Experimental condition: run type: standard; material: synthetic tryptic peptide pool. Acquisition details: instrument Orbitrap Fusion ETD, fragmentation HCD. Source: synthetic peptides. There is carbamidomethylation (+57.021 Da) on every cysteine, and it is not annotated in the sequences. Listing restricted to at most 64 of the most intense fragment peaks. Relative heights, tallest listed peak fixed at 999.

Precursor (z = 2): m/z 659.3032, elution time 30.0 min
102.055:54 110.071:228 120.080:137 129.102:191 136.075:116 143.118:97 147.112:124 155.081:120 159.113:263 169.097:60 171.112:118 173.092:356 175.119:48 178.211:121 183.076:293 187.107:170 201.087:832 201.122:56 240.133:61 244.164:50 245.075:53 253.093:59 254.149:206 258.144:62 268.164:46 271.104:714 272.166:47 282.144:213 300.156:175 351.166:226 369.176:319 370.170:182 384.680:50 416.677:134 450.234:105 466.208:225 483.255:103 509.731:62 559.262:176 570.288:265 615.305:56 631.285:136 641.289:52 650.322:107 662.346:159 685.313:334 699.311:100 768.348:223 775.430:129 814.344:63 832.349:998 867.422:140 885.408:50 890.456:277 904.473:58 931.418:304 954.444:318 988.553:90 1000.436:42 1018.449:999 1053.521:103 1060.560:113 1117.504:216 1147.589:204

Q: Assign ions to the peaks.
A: 271.104 y2 +HD, 370.170 y3 +V, 483.255 y4 +L, 570.288 y5 +S, 685.313 y6 +D, 832.349 y7 +M(ox), 416.677 y7(2+), 931.418 y8 +V, 466.208 y8(2+), 1018.449 y9 +S, 509.731 y9(2+), 559.262 y10(2+) +V, 201.087 b2 +EA, 300.156 b3 +V, 253.093 y2-H2O, 768.348 y7-CH4SO, 814.344 y7-H2O, 384.680 y7-CH4SO(2+), 867.422 y8-CH4SO, 954.444 y9-CH4SO, 1000.436 y9-H2O, 1053.521 y10-CH4SO, 183.076 b2-H2O, 282.144 b3-H2O, 369.176 b4-H2O, 102.055 a1, 173.092 a2, 143.118 internal AV-CO, 159.113 internal VS-CO, 169.097 internal VS-H2O, 171.112 internal AV, 187.107 internal VS, 201.122 internal SL, 240.133 internal AVS-H2O, 258.144 internal AVS, 110.071 imm H

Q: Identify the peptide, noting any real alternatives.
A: EAVSVM(ox)DSLVHD, 99%

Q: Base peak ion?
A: Identity of m/z 1018.449: y9 - the last 9 residues (SVMDSLVHD), charge 1+.

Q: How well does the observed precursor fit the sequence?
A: Calculated m/z: 659.3032; error: 0.0 ppm.

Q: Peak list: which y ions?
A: y2, y3, y4, y5, y6, y7, y8, y9 and y10.